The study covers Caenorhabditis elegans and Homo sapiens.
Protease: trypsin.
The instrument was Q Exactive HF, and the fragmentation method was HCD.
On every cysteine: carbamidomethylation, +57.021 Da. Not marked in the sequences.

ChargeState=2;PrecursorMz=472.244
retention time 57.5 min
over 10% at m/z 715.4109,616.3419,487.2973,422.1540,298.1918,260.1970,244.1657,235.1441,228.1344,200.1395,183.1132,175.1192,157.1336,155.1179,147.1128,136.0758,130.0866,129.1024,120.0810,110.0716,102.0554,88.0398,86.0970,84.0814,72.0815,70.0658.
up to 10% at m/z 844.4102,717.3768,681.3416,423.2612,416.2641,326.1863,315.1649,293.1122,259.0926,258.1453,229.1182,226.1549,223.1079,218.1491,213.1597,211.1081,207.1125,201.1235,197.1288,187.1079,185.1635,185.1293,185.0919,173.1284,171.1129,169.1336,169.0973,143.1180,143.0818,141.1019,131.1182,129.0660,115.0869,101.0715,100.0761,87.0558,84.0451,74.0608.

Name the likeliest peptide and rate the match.
VYEEYLK [98%]

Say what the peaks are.
72.0815 immonium V, 84.0451 immonium E-H2O, 84.0814 immonium K-NH3, 86.0970 immonium L/I, 102.0554 immonium E, 129.1024 y1-H2O, 130.0866 y1-NH3, 136.0758 immonium Y, 147.1128 y1, 235.1441 a2, 260.1970 y2, 422.1540 internal YEE, 423.2612 y3, 681.3416 y5, 844.4102 y6

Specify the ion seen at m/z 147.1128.
m/z 147.1128 represents y1, namely the last residue (K), charge 1+.

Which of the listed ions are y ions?
y1, y2, y3, y5 and y6.